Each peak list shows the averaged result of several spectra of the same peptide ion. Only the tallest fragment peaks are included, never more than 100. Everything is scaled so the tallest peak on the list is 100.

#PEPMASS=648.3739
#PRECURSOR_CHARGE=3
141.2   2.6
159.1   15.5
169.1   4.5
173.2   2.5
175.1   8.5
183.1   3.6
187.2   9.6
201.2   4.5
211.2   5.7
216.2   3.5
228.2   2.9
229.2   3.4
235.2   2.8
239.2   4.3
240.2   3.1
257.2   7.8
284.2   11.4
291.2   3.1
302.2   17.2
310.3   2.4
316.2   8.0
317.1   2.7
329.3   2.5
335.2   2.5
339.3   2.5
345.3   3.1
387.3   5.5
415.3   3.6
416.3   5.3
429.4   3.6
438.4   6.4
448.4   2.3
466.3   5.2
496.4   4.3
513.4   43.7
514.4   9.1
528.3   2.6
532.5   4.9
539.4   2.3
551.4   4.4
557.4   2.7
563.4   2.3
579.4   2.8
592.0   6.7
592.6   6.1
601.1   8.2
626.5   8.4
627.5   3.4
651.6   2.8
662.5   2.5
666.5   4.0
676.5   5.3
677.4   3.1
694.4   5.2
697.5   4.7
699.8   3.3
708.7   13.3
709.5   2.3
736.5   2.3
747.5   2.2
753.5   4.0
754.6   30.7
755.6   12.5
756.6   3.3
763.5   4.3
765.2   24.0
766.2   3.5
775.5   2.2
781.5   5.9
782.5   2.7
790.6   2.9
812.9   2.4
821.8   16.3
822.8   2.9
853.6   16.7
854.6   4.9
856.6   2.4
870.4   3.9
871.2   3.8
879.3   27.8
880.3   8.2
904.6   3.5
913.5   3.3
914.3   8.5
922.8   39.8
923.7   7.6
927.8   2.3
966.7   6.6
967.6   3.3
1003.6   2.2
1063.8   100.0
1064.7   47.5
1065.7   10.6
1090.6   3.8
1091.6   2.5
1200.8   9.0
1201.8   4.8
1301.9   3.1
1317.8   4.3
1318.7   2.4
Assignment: VSDLLNTHPLVGALPAAVR, probability 0.99
Elemental formula: C87H147N25O25
Matched intensity: 69%
Cleavages seen: 17 of 18
Order taken from the database: A17-V18
Fragment matches: y1 at 175.1, y3 at 345.3, y4 at 416.3, y5 at 513.4, y6 at 626.5, y7 at 697.5, y8 at 754.6, y9 at 853.6, y10 at 966.7, y11 at 1063.8, y11 2+ at 532.5, y12 at 1200.8, y12 2+ at 601.1, y13 at 1301.9, y14 2+ at 708.7, y15 2+ at 765.2, y16 2+ at 821.8, y17 2+ at 879.3, y18 2+ at 922.8, b2 at 187.2, b3 at 302.2, b4 at 415.3, b5 at 528.3, b10 at 1090.6, b13 at 1317.8, y5-NH3 at 496.4, y8-H2O at 736.5, b3-H2O at 284.2, a2 at 159.1, y5 isotope at 514.4, y6 isotope at 627.5, y8 isotope at 755.6, y9 isotope at 854.6, y10 isotope at 967.6, y11 isotope at 1064.7, b10 isotope at 1091.6, y12 isotope at 1201.8, b13 isotope at 1318.7

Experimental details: Sample origin: Zea mays. Fragmentation mode: HCD. Expect fragment mass errors of up to 0.5 m/z.